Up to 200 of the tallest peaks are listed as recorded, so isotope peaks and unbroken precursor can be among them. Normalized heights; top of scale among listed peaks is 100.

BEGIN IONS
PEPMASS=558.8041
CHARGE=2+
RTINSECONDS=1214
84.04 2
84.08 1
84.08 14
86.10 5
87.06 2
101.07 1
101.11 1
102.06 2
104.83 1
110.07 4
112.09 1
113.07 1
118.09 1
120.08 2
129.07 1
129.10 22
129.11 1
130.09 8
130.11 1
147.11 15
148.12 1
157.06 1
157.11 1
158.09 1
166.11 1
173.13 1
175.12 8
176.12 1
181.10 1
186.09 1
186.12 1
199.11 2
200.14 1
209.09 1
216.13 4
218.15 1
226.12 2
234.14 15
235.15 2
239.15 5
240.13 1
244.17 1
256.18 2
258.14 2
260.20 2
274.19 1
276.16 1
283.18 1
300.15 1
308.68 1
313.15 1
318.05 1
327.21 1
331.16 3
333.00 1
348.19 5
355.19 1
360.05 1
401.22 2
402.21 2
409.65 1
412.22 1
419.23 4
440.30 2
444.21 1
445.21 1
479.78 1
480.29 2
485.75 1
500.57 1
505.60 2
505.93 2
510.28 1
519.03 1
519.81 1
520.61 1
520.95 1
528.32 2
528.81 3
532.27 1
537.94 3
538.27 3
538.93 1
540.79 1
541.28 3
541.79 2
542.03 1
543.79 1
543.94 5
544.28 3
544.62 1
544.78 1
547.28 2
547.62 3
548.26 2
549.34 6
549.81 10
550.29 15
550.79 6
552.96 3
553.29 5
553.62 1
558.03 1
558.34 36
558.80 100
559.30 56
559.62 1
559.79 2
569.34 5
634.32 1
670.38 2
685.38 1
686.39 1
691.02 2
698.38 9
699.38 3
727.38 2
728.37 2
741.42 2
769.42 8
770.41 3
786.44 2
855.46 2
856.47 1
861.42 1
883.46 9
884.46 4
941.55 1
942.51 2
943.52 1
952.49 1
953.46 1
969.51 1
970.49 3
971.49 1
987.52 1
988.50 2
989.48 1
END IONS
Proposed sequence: VRALEEANSK
How sure: 0.99
PTMs: none
Formula: C46H81N15O17
Monoisotopic mass: 1115.5935 Da
Share of listed intensity explained: 64%
Backbone bonds with an ion: 8 of 9
Protein: Keratin, type I cytoskeletal 23 (Krt23, Q99PS0)
Annotated peaks: imm(E-H2O) (84.04) | imm(K-NH3) (84.08) | imm(L/I) (86.10) | imm(N) (87.06) | imm(K) (101.11) | imm(E) (102.06) | imm(R-NH3) (112.09) | y1-H2O (129.10) | imm(R) (129.11) | y1-NH3 (130.09) | y1-H2O M+1 (130.11) | y1 (147.11) | y1 M+1 (148.12) | AN-CO internal (158.09) | AN internal (186.09) | y2-H2O (216.13) | y2 (234.14) | y2 M+1 (235.15) | b2-NH3 (239.15) | b2 (256.18) | b3 (327.21) | y3-NH3 (331.16) | y3 (348.19) | y4-H2O (401.22) | y4 (419.23) | b4 (440.30) | b9²⁺ (485.75) | y5 (548.26) | precursor-NH3²⁺ (550.29) | precursor-NH3²⁺ M+1 (550.79) | precursor²⁺ (558.80) | precursor²⁺ M+1 (559.30) | b5 (569.34) | a6 (670.38) | b6 (698.38) | b6 M+1 (699.38) | b7 (769.42) | a8 (855.46) | a8 M+1 (856.47) | y8 (861.42) | b8 (883.46) | b8 M+1 (884.46) | b9-H2O (952.49) | b9-NH3 (953.46) | b9 (970.49) | b9 M+1 (971.49)

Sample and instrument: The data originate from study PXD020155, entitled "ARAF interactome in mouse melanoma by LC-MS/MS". This one is from Mus musculus. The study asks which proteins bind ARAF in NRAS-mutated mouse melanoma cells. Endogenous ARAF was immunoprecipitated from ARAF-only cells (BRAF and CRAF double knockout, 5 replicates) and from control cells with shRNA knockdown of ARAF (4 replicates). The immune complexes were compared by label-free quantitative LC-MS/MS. Sample details: strain: NRAS-mutated mouse melanoma cells; material: cultured melanoma cells; medium: HAM F-12 with 10% fetal bovine serum; extract: anti-ARAF immunoprecipitation, on-bead tryptic digest. The peptides come from proteins digested with trypsin. Spectra from Q Exactive HF-X, fragmentation method HCD.